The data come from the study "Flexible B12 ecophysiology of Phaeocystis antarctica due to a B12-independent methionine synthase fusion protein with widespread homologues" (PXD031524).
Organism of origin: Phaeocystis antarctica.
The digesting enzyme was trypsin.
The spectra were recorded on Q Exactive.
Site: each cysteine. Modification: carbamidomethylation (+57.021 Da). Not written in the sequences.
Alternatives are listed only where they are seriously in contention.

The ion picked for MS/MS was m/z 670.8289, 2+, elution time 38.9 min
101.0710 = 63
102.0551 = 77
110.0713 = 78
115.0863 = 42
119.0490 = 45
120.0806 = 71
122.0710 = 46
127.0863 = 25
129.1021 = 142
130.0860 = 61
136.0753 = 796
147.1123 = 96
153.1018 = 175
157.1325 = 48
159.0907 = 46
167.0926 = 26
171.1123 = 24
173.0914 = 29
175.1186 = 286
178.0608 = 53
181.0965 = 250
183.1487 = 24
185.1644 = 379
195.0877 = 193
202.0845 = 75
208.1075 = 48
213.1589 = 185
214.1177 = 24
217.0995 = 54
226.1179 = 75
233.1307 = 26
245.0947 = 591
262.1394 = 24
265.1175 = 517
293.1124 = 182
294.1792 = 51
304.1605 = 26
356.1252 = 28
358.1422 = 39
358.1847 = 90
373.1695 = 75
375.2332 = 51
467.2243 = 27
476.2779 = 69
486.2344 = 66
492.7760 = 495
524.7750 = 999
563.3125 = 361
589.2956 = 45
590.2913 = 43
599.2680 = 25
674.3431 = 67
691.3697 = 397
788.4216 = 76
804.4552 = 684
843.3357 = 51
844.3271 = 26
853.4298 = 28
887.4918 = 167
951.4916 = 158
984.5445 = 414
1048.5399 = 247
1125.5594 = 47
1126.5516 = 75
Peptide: YEPM(ox)LQSTSLR (prob. 99%)
Chemical formula: C57H93N15O20S
Calculated mass: 1339.6442 Da
Error: -0.7 ppm
Intensity explained: 69%
Protein match: Uncharacterized protein (PANT1444_LOCUS11019, A0A6T7RXJ0)
Location: 89-99
Fragment assignments:
m/z 101.07: imm Q
m/z 102.06: imm E
m/z 136.08: imm Y
m/z 175.12: y1
m/z 217.10: int. PM(ox)-CO
m/z 245.09: int. PM(ox)
m/z 265.12: a2
m/z 293.11: b2
m/z 375.23: y3
m/z 476.28: y4
m/z 486.23: int. PM(ox)LQ
m/z 492.78: y9-CH4SO^2
m/z 524.78: y9^2
m/z 563.31: y5
m/z 589.30: y10^2
m/z 674.34: y6-NH3
m/z 691.37: y6
m/z 804.46: y7
m/z 887.49: y8-CH4SO
m/z 951.49: y8
m/z 984.54: y9-CH4SO
m/z 1048.54: y9